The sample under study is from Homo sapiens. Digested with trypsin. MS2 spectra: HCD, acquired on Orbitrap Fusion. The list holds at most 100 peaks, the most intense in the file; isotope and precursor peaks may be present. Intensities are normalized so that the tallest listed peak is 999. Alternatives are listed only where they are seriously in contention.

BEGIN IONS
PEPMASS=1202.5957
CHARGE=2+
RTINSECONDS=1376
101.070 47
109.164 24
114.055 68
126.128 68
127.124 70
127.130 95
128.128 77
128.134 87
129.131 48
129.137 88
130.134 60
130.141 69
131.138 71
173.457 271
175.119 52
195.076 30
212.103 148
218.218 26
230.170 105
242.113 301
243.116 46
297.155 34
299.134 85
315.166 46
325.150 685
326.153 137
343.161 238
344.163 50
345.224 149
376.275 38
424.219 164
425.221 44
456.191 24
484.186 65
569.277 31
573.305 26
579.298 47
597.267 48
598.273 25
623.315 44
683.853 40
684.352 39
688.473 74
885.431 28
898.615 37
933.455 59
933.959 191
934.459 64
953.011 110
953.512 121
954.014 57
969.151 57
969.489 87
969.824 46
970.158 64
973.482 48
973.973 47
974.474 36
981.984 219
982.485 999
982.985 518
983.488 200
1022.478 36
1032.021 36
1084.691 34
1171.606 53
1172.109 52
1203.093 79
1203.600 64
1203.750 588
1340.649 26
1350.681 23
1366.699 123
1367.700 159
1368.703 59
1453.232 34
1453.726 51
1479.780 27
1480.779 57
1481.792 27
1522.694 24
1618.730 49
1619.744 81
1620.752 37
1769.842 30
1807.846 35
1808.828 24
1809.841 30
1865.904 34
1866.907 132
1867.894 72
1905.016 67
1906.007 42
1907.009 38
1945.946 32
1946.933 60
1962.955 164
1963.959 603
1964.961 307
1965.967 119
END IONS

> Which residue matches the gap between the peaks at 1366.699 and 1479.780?
The distance between the peaks is 113.081, which fits the residue mass of leucine or isoleucine (L/I), 113.084.

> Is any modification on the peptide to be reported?
Yes. Modification list: acetylation on the N-terminus, carbamidomethylation on C7, carbamidomethylation on C11 and a TMT 6/10/11-plex tag on K12.

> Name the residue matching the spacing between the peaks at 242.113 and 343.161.
They sit 101.048 apart, and that matches threonine (T) (residue mass 101.048).

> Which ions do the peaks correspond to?
101.07,immonium Q
114.06,b1
126.13,tag reporter
127.12,tag reporter
127.13,tag reporter
128.13,tag reporter
128.13,tag reporter
129.13,tag reporter
129.14,tag reporter
130.13,tag reporter
130.14,tag reporter
131.14,tag reporter
175.12,y1
230.17,tag ion
242.11,b2
243.12,b2+i
315.17,a3
325.15,b3-H2O
326.15,b3-H2O+i
343.16,b3
344.16,b3+i
345.22,y3
424.22,b4-H2O
425.22,b4-H2O+i
484.19,int. PPC[Carbamidomethyl]E
597.27,int. PPC[Carbamidomethyl]EL
598.27,int. PPC[Carbamidomethyl]EL+i
623.32,y5
683.85,y9^2
684.35,y9^2+i
933.46,y13^2
981.98,y14^2
1022.48,int. PC[Carbamidomethyl]K[TMT6plex]EYD
1366.70,y9
1367.70,y9+i
1368.70,y9+2i
1479.78,y10
1865.90,y13
1945.95,y14-NH3
1946.93,y14-NH3+i
1962.96,y14

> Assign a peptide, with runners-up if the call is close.
#1 [Acetyl]-AQTVPPC[Carbamidomethyl]ELPC[Carbamidomethyl]K[TMT6plex]EYDVAR, 0.99